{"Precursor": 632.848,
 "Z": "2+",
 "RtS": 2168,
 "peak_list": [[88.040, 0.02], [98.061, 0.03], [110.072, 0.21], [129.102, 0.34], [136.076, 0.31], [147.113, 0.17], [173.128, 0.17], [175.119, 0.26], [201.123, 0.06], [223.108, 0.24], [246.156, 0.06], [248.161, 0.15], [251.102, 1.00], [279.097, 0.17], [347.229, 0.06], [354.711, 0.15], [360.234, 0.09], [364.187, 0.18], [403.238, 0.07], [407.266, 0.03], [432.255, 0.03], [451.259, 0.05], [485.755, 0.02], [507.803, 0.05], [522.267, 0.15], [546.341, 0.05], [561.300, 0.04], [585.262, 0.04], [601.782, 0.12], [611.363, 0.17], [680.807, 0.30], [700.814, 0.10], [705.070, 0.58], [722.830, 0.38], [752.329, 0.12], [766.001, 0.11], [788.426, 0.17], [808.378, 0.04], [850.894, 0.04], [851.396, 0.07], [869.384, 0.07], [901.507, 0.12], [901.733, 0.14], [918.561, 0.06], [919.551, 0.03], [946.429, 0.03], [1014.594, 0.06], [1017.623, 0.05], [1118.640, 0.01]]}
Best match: SYLIQVEREK
Probability correct: 0.99
Modified residues: none | Theoretical neutral mass: 1263.6823 Da | Matched intensity: 39% | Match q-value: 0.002 | Protein: Mitotic spindle assembly checkpoint protein MAD1 (Mad1l1, Q9WTX8) | Position in protein: 62-71 | Taxon: Mus musculus | Order not fixed by the main ion series: S1-Y2, Q5-V6, R8-E9
Annotation: 129.102 [y1-H2O], 136.076 [immonium Y], 147.113 [y1], 223.108 [a2], 251.102 [b2], 364.187 [b3], 432.255 [y3], 451.259 [y7(2+)], 507.803 [y8(2+)], 561.300 [y4], 788.426 [y6], 901.507 [y7], 1014.594 [y8]

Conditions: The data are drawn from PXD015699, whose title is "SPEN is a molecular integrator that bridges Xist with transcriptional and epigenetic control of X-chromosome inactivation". The sample material stems from Mus musculus. Conditions of this sample: material: nuclear extract; extract: GFP-trap immunoprecipitate. Cleaved with trypsin. Instrument: Q Exactive HF-X, HCD.